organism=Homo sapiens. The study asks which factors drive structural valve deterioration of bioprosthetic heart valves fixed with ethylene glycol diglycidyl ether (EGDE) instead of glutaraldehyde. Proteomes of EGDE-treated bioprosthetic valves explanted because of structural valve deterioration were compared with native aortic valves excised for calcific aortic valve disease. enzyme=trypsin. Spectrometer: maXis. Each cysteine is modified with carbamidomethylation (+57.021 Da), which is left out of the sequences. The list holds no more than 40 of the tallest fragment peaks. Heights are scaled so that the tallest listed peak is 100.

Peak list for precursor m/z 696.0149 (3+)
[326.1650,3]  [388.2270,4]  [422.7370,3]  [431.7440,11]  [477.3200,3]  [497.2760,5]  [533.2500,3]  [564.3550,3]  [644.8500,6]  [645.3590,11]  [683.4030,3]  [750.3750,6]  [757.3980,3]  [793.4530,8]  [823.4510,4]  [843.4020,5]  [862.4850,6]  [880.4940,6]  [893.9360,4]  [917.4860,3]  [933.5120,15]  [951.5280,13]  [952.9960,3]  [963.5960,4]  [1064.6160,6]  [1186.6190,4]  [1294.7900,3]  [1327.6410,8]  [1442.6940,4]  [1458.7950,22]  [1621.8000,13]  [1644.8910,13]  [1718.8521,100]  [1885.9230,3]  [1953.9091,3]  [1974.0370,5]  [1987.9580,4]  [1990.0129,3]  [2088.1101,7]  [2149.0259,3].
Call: SLVTWGN(deam)YAWVYYHLGR, about even
Observed mass: 2085.023 Da
Assigned peaks:
m/z 645.3590: y5
m/z 1327.6410: y10
m/z 1442.6940: y11
m/z 750.3750: y12++
m/z 843.4020: y13++
m/z 893.9360: y14++
m/z 1885.9230: y15